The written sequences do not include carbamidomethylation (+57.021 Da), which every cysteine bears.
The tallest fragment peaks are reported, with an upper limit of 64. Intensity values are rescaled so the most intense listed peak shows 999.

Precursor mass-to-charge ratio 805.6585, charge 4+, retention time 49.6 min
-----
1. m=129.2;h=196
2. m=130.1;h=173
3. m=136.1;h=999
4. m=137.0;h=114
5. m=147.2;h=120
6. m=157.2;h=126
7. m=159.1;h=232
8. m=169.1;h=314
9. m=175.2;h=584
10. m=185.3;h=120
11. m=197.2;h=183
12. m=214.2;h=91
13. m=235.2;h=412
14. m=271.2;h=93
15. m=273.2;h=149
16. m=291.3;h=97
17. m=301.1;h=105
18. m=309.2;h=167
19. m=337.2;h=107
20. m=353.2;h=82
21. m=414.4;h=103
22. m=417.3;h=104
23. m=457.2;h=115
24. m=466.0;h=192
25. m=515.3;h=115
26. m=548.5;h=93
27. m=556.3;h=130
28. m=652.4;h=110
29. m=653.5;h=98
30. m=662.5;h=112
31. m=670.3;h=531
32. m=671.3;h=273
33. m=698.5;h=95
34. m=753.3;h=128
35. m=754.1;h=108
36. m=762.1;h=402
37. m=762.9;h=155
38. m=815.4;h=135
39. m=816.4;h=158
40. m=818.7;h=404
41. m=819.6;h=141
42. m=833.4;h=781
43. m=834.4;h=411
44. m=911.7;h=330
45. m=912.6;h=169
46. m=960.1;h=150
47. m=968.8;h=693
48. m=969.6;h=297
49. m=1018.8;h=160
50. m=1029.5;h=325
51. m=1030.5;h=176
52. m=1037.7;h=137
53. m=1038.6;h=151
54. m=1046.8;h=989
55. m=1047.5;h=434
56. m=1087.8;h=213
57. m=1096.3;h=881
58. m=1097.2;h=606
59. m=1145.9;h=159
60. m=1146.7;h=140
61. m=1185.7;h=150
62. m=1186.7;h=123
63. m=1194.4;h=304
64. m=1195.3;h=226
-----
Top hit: HPSYANYPVVGVNWIQAVEFSKWRTDR
Match probability: 0.99
Close rivals: none in contention
Modifications: none
Monoisotopic mass: 3218.6050 Da
Backbone bonds with an ion: 14 of 26
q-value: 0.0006
Neutral mass: 3218.605 Da
Ions assigned: 136.1 = imm. Y | 157.2 = y1-H2O | 159.1 = imm. W | 175.2 = y1 | 235.2 = b2 | 417.3 = b7++ | 515.3 = b9++ | 548.5 = y8++ | 556.3 = b5 | 652.4 = b6-H2O | 662.5 = y10++ | 670.3 = b6 | 671.3 = b6 13C | 762.1 = y12++ | 815.4 = b7-H2O | 816.4 = b7-NH3 | 818.7 = y13++ | 833.4 = b7 | 834.4 = b7 13C | 911.7 = y14++ | 968.8 = y15++ | 1029.5 = b9 | 1030.5 = b9 13C | 1037.7 = y17-H2O++ | 1046.8 = y17++ | 1096.3 = y18++ | 1145.9 = y19++ | 1194.4 = y20++

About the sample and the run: Species: Flavobacterium sp. 316. Sample details: strain: DSM2064 (UW101); treatment: phosphate deplete; dose: 50 µM KH2PO4; medium: Minimal A medium with glucose. Digest: trypsin. MS instrument: Orbitrap Fusion ETD. Expect fragment mass errors of up to 0.5 m/z.